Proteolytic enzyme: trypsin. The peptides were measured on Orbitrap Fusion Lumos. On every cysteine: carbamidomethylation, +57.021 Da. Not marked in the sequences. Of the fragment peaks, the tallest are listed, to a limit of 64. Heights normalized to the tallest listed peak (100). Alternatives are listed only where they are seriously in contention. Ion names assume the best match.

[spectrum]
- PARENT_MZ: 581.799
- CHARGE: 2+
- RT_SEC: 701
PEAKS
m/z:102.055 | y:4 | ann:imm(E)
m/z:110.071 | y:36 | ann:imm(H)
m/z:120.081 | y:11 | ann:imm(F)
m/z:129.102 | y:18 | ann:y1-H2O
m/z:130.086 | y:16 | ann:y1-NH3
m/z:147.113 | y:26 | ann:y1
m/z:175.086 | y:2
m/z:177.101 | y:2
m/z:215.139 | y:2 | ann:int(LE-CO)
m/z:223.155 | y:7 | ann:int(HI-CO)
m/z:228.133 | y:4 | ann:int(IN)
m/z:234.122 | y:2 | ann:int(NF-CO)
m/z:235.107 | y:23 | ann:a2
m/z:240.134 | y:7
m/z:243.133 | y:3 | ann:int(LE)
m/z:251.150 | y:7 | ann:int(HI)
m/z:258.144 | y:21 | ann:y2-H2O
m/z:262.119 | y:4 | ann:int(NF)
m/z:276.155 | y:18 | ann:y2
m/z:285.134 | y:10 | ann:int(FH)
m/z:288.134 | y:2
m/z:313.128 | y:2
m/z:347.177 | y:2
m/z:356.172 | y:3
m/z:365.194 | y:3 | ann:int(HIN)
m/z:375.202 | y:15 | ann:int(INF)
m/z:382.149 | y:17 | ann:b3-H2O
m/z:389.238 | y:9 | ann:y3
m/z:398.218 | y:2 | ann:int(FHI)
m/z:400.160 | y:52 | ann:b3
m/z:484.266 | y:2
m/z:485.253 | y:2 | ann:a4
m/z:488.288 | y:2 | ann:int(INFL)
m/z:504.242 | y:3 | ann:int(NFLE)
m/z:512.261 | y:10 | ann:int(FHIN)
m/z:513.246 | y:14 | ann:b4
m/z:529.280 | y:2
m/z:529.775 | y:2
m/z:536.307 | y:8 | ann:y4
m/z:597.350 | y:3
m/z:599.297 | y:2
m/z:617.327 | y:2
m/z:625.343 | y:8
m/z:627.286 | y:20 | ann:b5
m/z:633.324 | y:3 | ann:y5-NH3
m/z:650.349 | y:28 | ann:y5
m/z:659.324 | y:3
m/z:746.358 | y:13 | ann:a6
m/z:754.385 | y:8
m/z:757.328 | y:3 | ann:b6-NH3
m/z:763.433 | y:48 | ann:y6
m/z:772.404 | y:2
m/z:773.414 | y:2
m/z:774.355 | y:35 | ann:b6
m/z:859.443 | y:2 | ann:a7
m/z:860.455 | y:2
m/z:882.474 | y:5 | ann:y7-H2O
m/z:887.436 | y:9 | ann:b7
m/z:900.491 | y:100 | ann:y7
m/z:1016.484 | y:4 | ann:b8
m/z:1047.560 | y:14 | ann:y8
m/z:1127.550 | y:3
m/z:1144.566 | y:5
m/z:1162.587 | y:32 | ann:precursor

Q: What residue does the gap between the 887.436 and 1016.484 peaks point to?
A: A difference of 129.048 is observed; it matches glutamate (E), residue mass 129.043.

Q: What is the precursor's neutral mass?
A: (m/z − 1.00728) × 2 = 1161.583 Da.

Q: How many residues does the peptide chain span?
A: A total of 9 residues.

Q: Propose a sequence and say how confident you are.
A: DFHINFLEK (almost certain, 99%)